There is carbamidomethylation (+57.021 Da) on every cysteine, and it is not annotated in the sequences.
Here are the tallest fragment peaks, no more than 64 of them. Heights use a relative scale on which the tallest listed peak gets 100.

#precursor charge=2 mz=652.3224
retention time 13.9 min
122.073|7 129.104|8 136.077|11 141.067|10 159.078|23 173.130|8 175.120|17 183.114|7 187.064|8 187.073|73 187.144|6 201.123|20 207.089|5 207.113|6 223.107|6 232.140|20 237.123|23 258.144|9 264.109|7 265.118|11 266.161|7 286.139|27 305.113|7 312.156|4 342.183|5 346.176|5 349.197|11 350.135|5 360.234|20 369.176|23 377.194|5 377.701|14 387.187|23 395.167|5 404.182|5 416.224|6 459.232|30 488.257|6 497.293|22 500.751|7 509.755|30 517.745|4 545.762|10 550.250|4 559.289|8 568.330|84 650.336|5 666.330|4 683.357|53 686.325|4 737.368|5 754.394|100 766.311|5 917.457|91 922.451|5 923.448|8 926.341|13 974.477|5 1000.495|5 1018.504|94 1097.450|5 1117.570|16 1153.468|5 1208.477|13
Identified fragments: y1 +R = 175.120, y2 +G = 232.140, y3 +K = 360.234, y4 +H = 497.293, y5 +A = 568.330, y6 +D = 683.357, y6^2+ = 342.183, y7 +A = 754.394, y7^2+ = 377.701, y8 +Y = 917.457, y8^2+ = 459.232, y9 +T = 1018.504, y9^2+ = 509.755, y10 +V = 1117.570, y10^2+ = 559.289, b2 +GE = 187.073, b3 +V = 286.139, b4 +T = 387.187, b5 +Y = 550.250, y6-NH3 = 666.330, y7-NH3 = 737.368, y9-H2O = 1000.495, y9-H2O^2+ = 500.751, b4-H2O = 369.176, a2 = 159.078, a3 = 258.144, internal VT-CO = 173.130, internal VT-H2O = 183.114, internal VT = 201.123, internal TY-CO = 237.123, internal TY = 265.118, internal HK = 266.161, internal YAD = 350.135, internal ADAH = 395.167, Y immonium = 136.077
Best match: GEVTYADAHKGR, 99%
Modifications: none
Elemental formula: C55H86N18O19
Error: -1.1 ppm
Bonds covered: 10 of 11
Protein match: Serine/arginine-rich splicing factor 4 (SRSF4, Q08170)
Protein positions: 128-139
Measured neutral mass: 1302.630 Da
Order not fixed by the main ion series: G1-E2

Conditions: Taxon: Homo sapiens. Sample conditions: clinical group: histologically normal; time: fetal; material: gut; extract: basic reversed-phase peptide fractionation; method: basic reversed-phase fractionation, LTQ Orbitrap Elite; fraction: 09. Peptides were fragmented with HCD.